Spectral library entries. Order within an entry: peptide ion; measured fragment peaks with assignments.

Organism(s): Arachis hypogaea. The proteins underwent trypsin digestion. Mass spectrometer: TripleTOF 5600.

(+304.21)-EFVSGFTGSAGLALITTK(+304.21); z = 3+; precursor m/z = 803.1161
451.320 [100%] [y1]
653.411 [99%] [y3]
201.178 [96%]
834.414 [77%]
680.398 [71%] [b3]
581.317 [68%] [b2]
766.490 [67%] [y4]
971.531 [63%] [b6]
219.187 [61%]
434.251 [54%] [b1]
834.448 [49%]
1344.695 [48%] [b11]
434.266 [48%]
259.091 [47%]
552.363 [47%] [y2]
879.596 [44%] [y5]
203.181 [43%]
1103.594 [43%]
767.432 [42%] [b4]
1111.559 [42%] [b8-18]
933.522 [41%]
136.071 [41%]
824.477 [39%]
1104.629 [37%]
653.442 [37%]
305.209 [37%]
824.431 [36%] [b5]
145.103 [36%]
552.349 [36%] [y8-17^2+]
933.490 [35%]
420.236 [35%]
1269.655 [35%] [b10-18]
143.096 [34%]
1046.578 [33%]
219.199 [32%]
147.105 [31%]
590.378 [31%]
221.192 [31%]
205.190 [28%]
971.564 [28%]
Est. probability: 0.99